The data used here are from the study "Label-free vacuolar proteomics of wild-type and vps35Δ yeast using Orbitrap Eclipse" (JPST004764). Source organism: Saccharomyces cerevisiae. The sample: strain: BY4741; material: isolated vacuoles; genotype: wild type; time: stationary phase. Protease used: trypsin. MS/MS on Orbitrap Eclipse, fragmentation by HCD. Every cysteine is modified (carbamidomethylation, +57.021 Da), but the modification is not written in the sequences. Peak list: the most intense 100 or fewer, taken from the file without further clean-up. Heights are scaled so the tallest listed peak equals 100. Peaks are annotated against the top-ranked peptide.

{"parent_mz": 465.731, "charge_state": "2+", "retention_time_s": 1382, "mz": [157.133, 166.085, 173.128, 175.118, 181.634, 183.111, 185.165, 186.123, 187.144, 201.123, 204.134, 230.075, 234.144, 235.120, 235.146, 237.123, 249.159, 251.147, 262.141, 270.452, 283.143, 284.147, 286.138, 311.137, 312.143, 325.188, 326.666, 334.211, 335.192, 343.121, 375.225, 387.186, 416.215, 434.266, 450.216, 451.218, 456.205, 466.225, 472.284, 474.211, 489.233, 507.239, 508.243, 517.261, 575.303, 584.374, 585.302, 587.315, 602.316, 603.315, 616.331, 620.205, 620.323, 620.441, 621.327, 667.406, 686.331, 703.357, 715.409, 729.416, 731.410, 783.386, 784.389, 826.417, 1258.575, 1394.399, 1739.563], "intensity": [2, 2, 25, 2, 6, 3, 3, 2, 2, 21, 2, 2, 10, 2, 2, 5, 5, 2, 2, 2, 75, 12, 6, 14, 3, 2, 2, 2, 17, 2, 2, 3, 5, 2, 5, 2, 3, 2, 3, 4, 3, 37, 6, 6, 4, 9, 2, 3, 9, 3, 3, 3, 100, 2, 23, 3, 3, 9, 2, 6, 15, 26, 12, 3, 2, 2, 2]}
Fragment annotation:
* 234.144 = y2
* 335.192 = y3
* 450.216 = y4
* 507.239 = y5
* 620.323 = y6
* 783.386 = y7
* 311.137 = b2
* 489.233 = y5-H2O
* 602.316 = y6-H2O
* 283.143 = a2
* 286.138 = int. LGD
* 387.186 = int. LGDT
* 235.146 = y2 M+1
* 284.147 = a2 M+1
* 312.143 = b2 M+1
* 451.218 = y4 M+1
* 508.243 = y5 M+1
* 603.315 = y6-H2O M+1
* 621.327 = y6 M+1
* 784.389 = y7 M+1
Candidates:
- FYLGDTSK (prob. 0.99)
Mods: none; Calculated mass: 929.4494 Da; Cleavages seen: 6 of 7; Peptide ends: one end was not made by the enzyme